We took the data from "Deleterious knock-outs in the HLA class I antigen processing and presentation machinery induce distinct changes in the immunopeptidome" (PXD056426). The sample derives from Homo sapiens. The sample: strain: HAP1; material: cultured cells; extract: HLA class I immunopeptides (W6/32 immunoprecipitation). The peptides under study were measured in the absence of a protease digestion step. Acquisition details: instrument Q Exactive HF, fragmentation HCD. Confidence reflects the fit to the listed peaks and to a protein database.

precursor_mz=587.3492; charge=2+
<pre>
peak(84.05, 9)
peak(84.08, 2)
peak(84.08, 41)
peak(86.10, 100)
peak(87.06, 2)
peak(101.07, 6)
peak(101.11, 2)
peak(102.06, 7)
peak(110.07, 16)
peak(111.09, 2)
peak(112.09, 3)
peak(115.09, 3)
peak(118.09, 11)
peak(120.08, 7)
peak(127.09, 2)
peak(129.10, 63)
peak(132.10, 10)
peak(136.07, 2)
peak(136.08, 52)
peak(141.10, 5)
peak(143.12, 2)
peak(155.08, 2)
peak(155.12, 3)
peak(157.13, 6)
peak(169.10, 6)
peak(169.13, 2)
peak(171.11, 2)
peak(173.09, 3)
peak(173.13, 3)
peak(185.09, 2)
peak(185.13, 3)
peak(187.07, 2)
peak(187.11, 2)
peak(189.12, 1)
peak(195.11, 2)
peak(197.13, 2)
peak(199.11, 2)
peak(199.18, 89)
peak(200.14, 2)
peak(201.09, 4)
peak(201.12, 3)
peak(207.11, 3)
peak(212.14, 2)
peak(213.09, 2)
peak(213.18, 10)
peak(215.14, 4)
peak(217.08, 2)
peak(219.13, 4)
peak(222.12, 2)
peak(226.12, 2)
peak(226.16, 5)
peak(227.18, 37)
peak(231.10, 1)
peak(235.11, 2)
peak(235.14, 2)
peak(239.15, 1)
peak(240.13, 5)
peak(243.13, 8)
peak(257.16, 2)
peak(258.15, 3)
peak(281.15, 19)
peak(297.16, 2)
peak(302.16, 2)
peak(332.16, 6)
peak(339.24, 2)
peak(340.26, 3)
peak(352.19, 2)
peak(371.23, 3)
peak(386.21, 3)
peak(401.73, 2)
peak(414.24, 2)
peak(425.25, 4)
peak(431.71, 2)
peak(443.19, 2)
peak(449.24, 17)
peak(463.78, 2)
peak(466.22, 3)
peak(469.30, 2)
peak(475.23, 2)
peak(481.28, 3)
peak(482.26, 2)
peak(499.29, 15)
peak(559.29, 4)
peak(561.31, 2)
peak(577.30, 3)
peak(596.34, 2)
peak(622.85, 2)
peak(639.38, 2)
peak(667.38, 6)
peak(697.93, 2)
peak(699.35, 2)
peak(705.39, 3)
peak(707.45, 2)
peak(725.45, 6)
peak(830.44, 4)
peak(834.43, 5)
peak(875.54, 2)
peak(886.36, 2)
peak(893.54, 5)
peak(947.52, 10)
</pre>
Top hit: LILEKQPAYV
ID confidence: very strong, 99%
Chemical formula: C56H92N12O15
Precursor mass error: +2.8 ppm
Backbone bonds with an ion: 8 of 9
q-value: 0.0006
Protein match: Syndetin (VPS50, Q96JG6)
Neutral mass: 1172.684 Da
Order not shown by the fragments: none
Interpreted peaks:
84.05 imm(E-18)
84.08 imm(K-17)
86.10 imm(L/I)
101.07 imm(Q)
101.11 imm(K)
102.06 imm(E)
118.09 y1
136.08 imm(Y)
141.10 PA-28 internal
169.10 PA internal
199.18 a2
207.11 AY-28 internal
215.14 LE-28 internal
226.12 QP internal
227.18 b2
235.11 AY internal
240.13 EK-18 internal
243.13 LE internal
257.16 KQ internal
258.15 EK internal
281.15 y2
297.16 QPA internal
332.16 PAY internal
340.26 b3
352.19 y3
371.23 LEK internal
386.21 EKQ internal
425.25 KQPA internal
449.24 y4
469.30 b4
499.29 LEKQ internal
577.30 y5
705.39 y6
707.45 b6-18
725.45 b6
834.43 y7
875.54 b8-18
893.54 b8
947.52 y8